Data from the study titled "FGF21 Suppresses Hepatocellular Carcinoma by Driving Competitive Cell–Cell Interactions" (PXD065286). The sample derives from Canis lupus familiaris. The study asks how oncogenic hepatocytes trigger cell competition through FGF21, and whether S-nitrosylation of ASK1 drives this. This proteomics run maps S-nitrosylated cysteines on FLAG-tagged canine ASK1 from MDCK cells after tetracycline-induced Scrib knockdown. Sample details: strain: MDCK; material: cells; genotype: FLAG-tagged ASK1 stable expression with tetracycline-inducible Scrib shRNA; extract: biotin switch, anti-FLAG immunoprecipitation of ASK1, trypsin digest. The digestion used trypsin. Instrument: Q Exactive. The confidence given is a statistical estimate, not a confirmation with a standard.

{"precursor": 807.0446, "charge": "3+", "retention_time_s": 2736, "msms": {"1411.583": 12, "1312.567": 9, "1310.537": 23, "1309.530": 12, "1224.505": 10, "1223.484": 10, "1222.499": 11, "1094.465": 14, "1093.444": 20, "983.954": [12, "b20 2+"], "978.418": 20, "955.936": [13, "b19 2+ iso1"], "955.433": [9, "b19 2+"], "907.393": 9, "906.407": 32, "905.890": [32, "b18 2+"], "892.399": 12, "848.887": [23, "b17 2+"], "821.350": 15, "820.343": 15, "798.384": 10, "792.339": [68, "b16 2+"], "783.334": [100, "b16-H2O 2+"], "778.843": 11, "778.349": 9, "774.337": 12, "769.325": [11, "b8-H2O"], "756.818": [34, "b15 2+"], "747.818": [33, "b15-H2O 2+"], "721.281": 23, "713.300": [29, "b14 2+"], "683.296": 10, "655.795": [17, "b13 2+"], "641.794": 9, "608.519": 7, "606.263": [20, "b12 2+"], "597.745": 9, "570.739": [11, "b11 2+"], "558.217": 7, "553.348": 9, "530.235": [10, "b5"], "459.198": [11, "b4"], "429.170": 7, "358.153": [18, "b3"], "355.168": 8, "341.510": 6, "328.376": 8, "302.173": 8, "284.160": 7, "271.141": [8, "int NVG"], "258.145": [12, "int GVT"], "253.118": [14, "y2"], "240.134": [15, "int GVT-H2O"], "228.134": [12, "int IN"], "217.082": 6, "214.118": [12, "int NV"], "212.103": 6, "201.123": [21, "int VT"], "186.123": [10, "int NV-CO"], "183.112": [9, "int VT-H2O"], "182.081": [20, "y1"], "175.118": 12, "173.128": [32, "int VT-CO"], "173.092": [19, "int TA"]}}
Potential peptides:
1) YGHTAGEATHDAVDSAINVGVTAY - secure, 99%
Modifications: none | Elemental formula: C104H155N29O38 | Calculated monoisotopic mass: 2418.1088 Da | Matched intensity: 61% | From protein: Spartin (SPART, A0A8C0S5V0) | Residues: 661-684 | Specificity: one end was not made by the enzyme | Stretches of unproven order: Y1-H3, G6-D11, V21-T22